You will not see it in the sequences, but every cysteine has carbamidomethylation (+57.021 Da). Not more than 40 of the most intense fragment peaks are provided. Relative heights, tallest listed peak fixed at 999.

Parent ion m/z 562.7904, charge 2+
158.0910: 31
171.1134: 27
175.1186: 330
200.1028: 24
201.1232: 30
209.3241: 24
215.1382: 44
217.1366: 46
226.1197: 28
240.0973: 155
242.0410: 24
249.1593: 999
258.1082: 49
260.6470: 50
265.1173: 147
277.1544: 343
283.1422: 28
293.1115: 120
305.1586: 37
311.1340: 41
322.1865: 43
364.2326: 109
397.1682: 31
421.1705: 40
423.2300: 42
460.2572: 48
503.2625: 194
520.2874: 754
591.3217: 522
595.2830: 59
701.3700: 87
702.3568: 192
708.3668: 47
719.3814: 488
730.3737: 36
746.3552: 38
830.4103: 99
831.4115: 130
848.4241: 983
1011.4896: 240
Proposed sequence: LYEQAPTFR
Assignment confidence: 99%
Formula: C52H77N13O15; Calculated mass: 1123.5662 Da; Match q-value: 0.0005
Labelled peaks:
158.0910: 31 y1-NH3
171.1134: 27 none
175.1186: 330 y1
200.1028: 24 QA internal
201.1232: 30 none
209.3241: 24 none
215.1382: 44 none
217.1366: 46 none
226.1197: 28 none
240.0973: 155 EQ-H2O internal
242.0410: 24 none
249.1593: 999 a2
258.1082: 49 EQ internal
260.6470: 50 y4 2+
265.1173: 147 YE-CO internal
277.1544: 343 b2
283.1422: 28 none
293.1115: 120 YE internal
305.1586: 37 y2-NH3
311.1340: 41 none
322.1865: 43 y2
364.2326: 109 none
397.1682: 31 none
421.1705: 40 YEQ internal
423.2300: 42 y3
460.2572: 48 none
503.2625: 194 y4-NH3
520.2874: 754 y4
591.3217: 522 y5
595.2830: 59 none
701.3700: 87 y6-H2O
702.3568: 192 none
708.3668: 47 none
719.3814: 488 y6
730.3737: 36 none
746.3552: 38 none
830.4103: 99 y7-H2O
831.4115: 130 none
848.4241: 983 y7
1011.4896: 240 y8

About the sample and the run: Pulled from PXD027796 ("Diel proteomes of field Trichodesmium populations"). Protease for the digest: trypsin. The peptides were measured on Q Exactive HF.